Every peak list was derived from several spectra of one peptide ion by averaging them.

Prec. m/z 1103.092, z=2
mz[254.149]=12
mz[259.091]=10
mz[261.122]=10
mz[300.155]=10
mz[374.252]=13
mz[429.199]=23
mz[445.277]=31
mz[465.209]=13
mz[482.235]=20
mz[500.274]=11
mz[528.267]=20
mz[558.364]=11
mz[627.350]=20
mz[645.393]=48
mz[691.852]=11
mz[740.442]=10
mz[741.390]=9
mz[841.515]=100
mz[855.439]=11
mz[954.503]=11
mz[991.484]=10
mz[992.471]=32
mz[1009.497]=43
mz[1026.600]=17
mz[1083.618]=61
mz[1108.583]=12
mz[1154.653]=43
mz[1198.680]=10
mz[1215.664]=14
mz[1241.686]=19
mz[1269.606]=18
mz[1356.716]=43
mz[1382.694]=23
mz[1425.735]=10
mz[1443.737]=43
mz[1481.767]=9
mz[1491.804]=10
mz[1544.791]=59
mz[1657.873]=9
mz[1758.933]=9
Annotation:
mz,ion
445.277,y4
558.364,y5 +L
645.393,y6 +S
841.515,y8 +PV
1026.600,y10 +GQ
1083.618,y11 +G
1154.653,y12 +A
1241.686,y13 +S
1356.716,y14 +N(deam)
1443.737,y15 +S
1544.791,y16 +T
1657.873,y17 +I
1758.933,y18 +T
1425.735,y15-H2O
Proposed peptide: YIVATITSN(deam)SAGGQPVSLANLK (99%)
Mods: deamidation on N9
Molecular formula: C97H161N25O33
Calculated monoisotopic mass: 2204.1689 Da
Bond coverage: 13 of 21
From protein: Tryptophanase (tnaA, P0A853)
Species: Escherichia coli

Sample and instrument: Origin (species): Escherichia coli. MS/MS fragmentation: HCD.